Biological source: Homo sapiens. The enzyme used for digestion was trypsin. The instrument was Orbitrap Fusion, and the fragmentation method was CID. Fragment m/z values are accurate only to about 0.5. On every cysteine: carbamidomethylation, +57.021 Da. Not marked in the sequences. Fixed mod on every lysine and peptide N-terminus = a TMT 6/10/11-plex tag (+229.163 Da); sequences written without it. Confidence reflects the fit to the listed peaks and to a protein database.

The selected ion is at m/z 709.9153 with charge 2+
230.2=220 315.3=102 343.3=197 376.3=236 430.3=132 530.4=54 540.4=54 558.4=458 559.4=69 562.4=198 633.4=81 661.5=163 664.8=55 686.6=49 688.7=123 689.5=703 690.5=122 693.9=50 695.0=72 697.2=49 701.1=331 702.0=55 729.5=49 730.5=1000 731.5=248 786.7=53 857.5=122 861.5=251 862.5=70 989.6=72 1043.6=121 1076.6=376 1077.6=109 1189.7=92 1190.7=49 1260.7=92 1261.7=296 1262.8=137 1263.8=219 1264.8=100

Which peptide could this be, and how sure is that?
LSQMPAWK, probability 0.99

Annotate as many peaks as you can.
376.3 y1, 562.4 y2, 633.4 y3, 730.5 y4, 861.5 y5, 989.6 y6, 1076.6 y7, 343.3 b1, 430.3 b2, 558.4 b3, 689.5 b4, 786.7 b5, 857.5 b6, 1043.6 b7, 540.4 b3-H2O, 315.3 a1, 530.4 a3, 661.5 a4, 701.1 precursor-H2O(2+), 559.4 b3 M+1, 690.5 b4 M+1, 731.5 y4 M+1, 862.5 y5 M+1, 1077.6 y7 M+1

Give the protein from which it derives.
Phostensin (PPP1R18, Q6NYC8), residues 33 to 40.